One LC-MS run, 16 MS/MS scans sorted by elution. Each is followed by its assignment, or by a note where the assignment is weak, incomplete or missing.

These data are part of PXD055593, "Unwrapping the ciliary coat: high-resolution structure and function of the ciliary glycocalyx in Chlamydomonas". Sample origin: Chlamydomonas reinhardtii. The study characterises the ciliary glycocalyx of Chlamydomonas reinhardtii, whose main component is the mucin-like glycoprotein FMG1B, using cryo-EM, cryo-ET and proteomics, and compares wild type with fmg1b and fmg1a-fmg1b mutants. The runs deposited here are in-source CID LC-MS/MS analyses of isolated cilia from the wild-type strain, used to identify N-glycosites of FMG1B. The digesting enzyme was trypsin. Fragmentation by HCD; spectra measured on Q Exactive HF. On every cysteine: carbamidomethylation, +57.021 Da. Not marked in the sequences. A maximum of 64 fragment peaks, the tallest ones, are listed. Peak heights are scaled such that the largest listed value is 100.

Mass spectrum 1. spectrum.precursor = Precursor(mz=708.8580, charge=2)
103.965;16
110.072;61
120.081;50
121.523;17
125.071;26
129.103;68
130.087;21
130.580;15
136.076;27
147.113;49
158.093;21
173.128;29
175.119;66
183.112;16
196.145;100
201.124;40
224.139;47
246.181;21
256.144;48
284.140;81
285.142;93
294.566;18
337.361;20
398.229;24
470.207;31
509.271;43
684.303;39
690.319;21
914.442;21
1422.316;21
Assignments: no ion series assigned
Potential peptides: no confident match
Neutral mass: 1415.701 Da

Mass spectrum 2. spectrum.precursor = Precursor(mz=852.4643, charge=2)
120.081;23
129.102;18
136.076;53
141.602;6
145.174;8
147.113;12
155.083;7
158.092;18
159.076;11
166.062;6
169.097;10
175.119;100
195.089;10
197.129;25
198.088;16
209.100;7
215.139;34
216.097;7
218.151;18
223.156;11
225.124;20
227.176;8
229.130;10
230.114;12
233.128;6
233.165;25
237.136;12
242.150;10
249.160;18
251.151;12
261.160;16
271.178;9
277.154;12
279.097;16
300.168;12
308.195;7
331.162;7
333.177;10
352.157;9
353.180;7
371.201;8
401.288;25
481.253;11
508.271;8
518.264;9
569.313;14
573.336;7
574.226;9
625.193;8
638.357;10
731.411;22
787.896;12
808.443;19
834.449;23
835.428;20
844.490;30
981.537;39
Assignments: no ion series assigned
Potential peptides: none found
Neutral mass: 1702.914 Da

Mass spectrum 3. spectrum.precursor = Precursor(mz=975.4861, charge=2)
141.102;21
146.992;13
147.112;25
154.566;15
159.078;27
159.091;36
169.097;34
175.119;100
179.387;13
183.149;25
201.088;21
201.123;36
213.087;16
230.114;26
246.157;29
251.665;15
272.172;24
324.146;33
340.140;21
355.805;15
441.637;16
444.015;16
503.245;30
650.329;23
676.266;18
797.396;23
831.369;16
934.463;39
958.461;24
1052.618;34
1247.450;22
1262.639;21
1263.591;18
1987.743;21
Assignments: 175.119 y1 +R; 650.329 y6; 797.396 y7 +F; 934.463 y8 +H; 1262.639 y11 +NTL; 159.078 b2 +SA; 230.114 b3 +A
Potential peptides:
1. SAAEESLNTLHFATMATR 0.90
Calculated monoisotopic mass: 1948.9313 Da | Bond coverage: 7 of 17 | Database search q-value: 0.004 | Neutral mass: 1948.958 Da

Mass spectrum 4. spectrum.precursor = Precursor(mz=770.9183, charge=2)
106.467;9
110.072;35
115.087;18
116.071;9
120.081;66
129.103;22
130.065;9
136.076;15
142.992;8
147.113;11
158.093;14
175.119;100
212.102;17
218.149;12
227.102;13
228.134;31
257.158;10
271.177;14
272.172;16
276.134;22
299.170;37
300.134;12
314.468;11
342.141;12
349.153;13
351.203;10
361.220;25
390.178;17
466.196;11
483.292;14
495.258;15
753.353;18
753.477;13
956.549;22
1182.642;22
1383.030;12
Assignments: no ion series assigned
Potential peptides: no confident match
Neutral mass: 1539.822 Da

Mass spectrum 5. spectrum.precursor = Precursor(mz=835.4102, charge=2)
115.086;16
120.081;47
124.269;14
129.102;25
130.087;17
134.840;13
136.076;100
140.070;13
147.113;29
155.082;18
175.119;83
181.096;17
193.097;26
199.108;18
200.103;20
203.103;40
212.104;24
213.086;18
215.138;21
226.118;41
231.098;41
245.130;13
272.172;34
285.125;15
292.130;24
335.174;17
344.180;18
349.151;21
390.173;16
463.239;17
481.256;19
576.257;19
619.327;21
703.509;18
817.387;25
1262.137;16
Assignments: no ion series assigned
Potential peptides: none found
Neutral mass: 1668.806 Da

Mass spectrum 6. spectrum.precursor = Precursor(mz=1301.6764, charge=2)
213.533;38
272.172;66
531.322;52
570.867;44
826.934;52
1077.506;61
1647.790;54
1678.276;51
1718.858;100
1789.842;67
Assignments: 531.322 y5; 1077.506 y11; 1647.790 y19; 1718.858 y20 +A; 1789.842 y21 +A
Potential peptides:
1. SAAAAATAVVAAAGAATGAAGSSGEESVVAR 0.60
Neutral mass: 2601.338 Da

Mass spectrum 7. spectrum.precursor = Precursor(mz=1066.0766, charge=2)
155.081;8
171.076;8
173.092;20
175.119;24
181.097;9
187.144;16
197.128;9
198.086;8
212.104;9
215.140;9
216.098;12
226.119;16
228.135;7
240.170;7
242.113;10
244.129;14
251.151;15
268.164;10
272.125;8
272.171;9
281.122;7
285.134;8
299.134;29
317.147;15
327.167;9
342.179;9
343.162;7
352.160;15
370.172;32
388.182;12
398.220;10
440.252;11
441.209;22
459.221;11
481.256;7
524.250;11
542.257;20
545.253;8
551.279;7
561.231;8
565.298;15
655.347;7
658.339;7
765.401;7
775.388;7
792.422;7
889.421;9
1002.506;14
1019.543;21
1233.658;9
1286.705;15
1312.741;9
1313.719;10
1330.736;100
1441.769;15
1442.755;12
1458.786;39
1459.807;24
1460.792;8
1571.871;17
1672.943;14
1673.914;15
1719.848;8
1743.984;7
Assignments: 175.119 y1 +R; 1672.943 y17; 1743.984 y18 +A; 173.092 b2 +AT; 317.147 b4 +SG; 388.182 b5 +A; 459.221 b6 +A; 155.081 b2-H2O; 242.113 b3-H2O; 299.134 b4-H2O; 370.172 b5-H2O; 441.209 b6-H2O; 198.086 internal-SGA-H2O; 216.098 internal-SGA; 226.119 internal-TAA-H2O; 244.129 internal-TAA; 272.125 internal-AAE; 343.162 internal-AAAE
Potential peptides:
1. ATSGAAAEGKVTAAAASLVSELR 0.60
Neutral mass: 2130.139 Da

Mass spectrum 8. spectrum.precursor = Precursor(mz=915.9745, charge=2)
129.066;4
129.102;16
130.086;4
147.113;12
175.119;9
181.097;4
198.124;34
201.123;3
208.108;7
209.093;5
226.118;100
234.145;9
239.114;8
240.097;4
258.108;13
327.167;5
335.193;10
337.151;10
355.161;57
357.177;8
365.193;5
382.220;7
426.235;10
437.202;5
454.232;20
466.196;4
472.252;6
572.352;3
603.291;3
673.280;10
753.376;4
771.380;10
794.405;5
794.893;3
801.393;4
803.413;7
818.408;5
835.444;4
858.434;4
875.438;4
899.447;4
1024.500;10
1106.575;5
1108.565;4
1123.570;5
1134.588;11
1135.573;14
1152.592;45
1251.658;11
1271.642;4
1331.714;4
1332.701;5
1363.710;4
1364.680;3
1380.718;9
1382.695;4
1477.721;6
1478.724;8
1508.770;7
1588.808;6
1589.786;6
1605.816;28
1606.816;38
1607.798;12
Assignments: no ion series assigned
Potential peptides: no confident match
Neutral mass: 1829.934 Da

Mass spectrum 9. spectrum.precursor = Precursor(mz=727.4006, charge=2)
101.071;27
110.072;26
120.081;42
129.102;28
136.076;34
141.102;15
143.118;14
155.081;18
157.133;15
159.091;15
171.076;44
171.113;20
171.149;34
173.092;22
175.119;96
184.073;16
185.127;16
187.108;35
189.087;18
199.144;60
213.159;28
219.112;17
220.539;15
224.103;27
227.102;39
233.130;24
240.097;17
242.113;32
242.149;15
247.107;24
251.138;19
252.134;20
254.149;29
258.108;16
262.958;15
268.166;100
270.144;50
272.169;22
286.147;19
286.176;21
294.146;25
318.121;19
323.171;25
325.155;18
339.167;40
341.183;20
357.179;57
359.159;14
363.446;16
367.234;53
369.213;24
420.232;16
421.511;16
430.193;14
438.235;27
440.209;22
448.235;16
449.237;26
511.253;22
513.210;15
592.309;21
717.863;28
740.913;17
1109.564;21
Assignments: no ion series assigned
Potential peptides: no peptide assigned
Neutral mass: 1452.787 Da

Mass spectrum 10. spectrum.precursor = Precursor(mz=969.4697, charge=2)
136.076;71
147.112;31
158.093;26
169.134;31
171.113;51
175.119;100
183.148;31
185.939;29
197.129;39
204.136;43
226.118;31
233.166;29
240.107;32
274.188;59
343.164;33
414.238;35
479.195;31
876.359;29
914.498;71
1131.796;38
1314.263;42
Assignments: no ion series assigned
Potential peptides: no peptide assigned
Neutral mass: 1936.925 Da

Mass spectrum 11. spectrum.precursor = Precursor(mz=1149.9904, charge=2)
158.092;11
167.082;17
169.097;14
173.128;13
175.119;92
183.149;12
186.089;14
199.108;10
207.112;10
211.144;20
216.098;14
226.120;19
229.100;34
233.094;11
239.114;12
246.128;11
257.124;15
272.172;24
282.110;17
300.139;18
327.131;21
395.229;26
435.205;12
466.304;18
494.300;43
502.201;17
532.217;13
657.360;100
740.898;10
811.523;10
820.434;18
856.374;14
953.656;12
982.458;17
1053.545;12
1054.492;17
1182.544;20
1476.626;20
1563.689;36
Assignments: 175.119 y1 +R; 982.458 y8; 1182.544 y10 +EA; 1476.626 y12 +YM; 1563.689 y13 +S; 502.201 b5; 158.092 y1-NH3; 282.110 b3-H2O; 300.139 internal-PMA
Potential peptides:
1. DSPMAYASYMEAPLYMTSDR 0.90
Calculated monoisotopic mass: 2297.9643 Da | Bond coverage: 6 of 19 | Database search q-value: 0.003 | Neutral mass: 2297.966 Da

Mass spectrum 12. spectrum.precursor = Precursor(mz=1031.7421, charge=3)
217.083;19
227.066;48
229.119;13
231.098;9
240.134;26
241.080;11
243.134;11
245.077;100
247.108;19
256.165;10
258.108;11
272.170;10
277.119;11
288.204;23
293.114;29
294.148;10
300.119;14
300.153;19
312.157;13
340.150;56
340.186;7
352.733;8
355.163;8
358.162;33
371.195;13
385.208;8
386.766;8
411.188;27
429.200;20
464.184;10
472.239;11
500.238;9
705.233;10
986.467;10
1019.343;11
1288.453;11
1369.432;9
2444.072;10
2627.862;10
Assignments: 288.204 y2 +LR; 245.077 b2 +ED; 227.066 b2-H2O; 217.083 a2
Potential peptides:
1. EDEDEDDDEDEDEDEDANFQHRLLR 0.50
Neutral mass: 3092.204 Da

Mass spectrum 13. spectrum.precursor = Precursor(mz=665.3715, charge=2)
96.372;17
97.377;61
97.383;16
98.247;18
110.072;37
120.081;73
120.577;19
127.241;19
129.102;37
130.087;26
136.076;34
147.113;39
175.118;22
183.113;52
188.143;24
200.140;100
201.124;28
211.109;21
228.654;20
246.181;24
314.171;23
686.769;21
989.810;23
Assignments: no ion series assigned
Potential peptides: unknown
Neutral mass: 1328.728 Da

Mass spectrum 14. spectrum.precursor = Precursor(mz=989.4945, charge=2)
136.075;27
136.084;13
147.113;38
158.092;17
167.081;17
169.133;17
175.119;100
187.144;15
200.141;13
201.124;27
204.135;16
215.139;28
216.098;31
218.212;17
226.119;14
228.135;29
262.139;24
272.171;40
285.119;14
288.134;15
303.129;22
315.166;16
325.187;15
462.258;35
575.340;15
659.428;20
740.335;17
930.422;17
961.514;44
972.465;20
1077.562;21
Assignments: 147.113 y1 +K; 262.139 y2 +D; 462.258 y4 +LS; 575.340 y5 +I; 1077.562 y10; 303.129 b3 +TSN; 285.119 b3-H2O; 315.166 internal-SNL
Potential peptides:
1. TSNLNEELGMVNTILSDK 0.90
Calculated monoisotopic mass: 1976.9725 Da | Bond coverage: 6 of 17 | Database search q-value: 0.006 | Neutral mass: 1976.974 Da

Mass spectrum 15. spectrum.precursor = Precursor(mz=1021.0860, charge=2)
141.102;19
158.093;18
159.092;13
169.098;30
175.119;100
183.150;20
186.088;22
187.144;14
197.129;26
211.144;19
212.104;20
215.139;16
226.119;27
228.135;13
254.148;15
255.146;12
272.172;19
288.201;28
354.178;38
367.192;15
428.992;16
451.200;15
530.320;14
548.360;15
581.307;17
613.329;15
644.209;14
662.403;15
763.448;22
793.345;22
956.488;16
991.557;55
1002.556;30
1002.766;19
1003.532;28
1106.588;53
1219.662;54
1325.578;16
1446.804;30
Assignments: 175.119 y1 +R; 662.403 y6; 763.448 y7 +T; 991.557 y9 +VE; 1106.588 y10 +D; 1219.662 y11 +L; 1446.804 y13 +NL; 158.093 y1-NH3; 226.119 internal-PAG; 228.135 internal-GVA; 354.178 internal-PAGQ; 581.307 internal-PAGQNL
Potential peptides:
1. KLPAGQNLLDVETFLGVAR 0.90
Calculated monoisotopic mass: 2040.1368 Da | Bond coverage: 7 of 18 | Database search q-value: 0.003 | Neutral mass: 2040.157 Da

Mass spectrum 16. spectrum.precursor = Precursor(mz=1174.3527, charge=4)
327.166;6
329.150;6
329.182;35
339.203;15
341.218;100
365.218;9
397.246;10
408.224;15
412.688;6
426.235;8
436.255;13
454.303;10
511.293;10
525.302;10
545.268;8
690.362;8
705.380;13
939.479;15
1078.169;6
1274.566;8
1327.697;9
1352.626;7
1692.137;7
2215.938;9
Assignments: no ion series assigned
Potential peptides: no confident match
Neutral mass: 4693.382 Da